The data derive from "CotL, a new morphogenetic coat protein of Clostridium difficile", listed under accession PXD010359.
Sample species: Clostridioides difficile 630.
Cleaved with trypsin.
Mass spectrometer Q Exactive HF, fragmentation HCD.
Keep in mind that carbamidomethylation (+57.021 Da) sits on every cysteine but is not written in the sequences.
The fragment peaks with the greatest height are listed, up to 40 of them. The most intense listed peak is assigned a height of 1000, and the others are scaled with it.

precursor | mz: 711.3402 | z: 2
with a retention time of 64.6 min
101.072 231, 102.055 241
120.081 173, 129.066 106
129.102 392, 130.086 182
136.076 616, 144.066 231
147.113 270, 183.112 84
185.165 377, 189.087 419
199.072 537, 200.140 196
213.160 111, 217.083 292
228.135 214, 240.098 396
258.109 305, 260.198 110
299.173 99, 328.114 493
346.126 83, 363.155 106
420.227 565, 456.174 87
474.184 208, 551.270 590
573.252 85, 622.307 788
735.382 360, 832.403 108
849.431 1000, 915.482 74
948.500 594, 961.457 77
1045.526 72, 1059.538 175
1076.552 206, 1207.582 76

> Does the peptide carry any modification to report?
No modification to report.

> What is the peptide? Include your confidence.
DTEQVNLAMCLK, probability 99%

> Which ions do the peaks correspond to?
147.113 = y1; 260.198 = y2; 420.227 = y3; 551.270 = y4; 622.307 = y5; 735.382 = y6; 849.431 = y7; 948.500 = y8; 1076.552 = y9; 217.083 = b2; 346.126 = b3; 474.184 = b4; 573.252 = b5; 129.102 = y1-H2O; 130.086 = y1-NH3; 832.403 = y7-NH3; 1059.538 = y9-NH3; 199.072 = b2-H2O; 328.114 = b3-H2O; 456.174 = b4-H2O; 189.087 = a2; 200.140 = QV-CO internal; 228.135 = QV internal; 240.098 = EQ-H2O internal; 258.109 = EQ internal; 299.173 = NLA internal; 101.072 = imm Q; 102.055 = imm E

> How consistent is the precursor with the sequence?
Computed m/z 711.3418, giving -2.2 ppm error.

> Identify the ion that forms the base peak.
That peak, m/z 849.431, is y7: the last 7 residues (NLAMCLK), charge 1+.

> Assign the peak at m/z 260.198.
mz=260.198; ion=y2; description=the last 2 residues (LK), charge 1+

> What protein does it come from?
Peptidase, M16 family (CD630_13200, Q18BI7), residues 232 to 243.